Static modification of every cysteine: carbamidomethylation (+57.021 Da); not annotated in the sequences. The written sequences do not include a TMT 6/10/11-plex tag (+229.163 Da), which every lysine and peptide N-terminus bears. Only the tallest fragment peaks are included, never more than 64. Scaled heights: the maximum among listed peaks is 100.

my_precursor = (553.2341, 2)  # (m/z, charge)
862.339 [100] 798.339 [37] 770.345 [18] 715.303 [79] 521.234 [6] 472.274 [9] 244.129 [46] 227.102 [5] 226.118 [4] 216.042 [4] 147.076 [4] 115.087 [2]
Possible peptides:
1) QGGY(+79.97)M(+15.99)PQ (0.99)
Modifications: phosphorylation on Y4 and oxidation on M5; Theoretical neutral mass: 1104.4514 Da; Error: +2.0 ppm; Explained intensity: 94%; Bonds covered: 4 of 6; Protein: Interleukin-6 receptor subunit beta (IL6ST, P40189); Position in protein: 912-918; Species: Homo sapiens
Assignments: {"y1": 147.076, "y2": 244.129, "b3": 472.274, "b4": 715.303, "b5": 862.339, "y2-H2O": 226.118, "y2-NH3": 227.102, "b5-CH4SO": 798.339, "parent-CH4SO(2+)": 521.234, "Y(ph) immonium": 216.042}

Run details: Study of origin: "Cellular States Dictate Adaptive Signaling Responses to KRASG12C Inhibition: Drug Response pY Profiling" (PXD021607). Sample from Homo sapiens. The protease here was trypsin. Measured on Q Exactive.